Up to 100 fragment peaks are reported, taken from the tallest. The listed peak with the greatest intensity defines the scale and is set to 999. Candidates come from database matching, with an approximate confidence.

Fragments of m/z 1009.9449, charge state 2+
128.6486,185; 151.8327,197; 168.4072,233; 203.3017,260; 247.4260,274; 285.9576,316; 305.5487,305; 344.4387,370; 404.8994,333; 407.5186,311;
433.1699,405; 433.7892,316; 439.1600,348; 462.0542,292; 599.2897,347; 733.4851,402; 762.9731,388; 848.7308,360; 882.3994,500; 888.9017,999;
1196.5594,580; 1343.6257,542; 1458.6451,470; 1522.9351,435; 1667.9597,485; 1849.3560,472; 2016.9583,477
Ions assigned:
y7: 882.40
y10: 1196.56
y11: 1343.63
y12: 1458.65
Best match: NEPGYDFSVQENVDMFK (high, 90%)
Mods: none | Elemental formula: C89H127N21O31S | Intensity explained: 20% | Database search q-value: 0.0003 | Protein: 1-pyrroline-5-carboxylate dehydrogenase (rocA, P63939) | Residues: 7-23 | Protein's organism: Staphylococcus aureus | Precursor neutral mass: 2017.875 Da | Order taken from the database: N1-Y5, S8-Q10, E11-K17

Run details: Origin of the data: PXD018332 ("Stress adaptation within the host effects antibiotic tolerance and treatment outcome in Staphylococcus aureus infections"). Sample: Staphylococcus aureus. Experimental condition: extract: insoluble protein fraction, trypsin digest. Proteolysis was carried out with trypsin. For these measurements the instrument was Q Exactive.